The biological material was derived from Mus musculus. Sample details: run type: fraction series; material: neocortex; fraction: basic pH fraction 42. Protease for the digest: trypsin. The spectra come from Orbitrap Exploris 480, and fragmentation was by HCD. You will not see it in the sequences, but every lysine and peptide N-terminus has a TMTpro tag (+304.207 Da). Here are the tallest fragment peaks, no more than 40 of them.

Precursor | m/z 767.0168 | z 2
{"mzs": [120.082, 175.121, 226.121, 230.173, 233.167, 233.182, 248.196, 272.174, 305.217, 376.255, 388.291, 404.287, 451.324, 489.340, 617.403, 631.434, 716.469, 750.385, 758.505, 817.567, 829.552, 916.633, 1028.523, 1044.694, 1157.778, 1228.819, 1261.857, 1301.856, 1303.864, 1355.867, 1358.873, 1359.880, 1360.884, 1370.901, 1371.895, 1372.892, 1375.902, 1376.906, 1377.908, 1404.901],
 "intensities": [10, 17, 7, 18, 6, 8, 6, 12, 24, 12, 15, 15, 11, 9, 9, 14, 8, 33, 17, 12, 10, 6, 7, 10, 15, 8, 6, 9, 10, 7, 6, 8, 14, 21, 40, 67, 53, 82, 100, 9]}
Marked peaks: 175.121 y1, 272.174 y2, 305.217 intact tag, 376.255 b1, 489.340 b2, 617.403 b3, 631.434 b6++, 716.469 b4, 758.505 precursor-NH3++, 817.567 y4, 829.552 b5, 916.633 y5, 1044.694 y6, 1157.778 y7, 1261.857 b6
Likeliest peptide: ALQVLKPR (very strong, 99%)
PTMs: only the fixed ones
Share of listed intensity explained: 24%
Cleavages seen: 7 of 7
From protein: Glycerophosphodiester phosphodiesterase 1 (Gde1, Q9JL56)
Measured neutral mass: 1532.019 Da
Order not shown by the fragments: none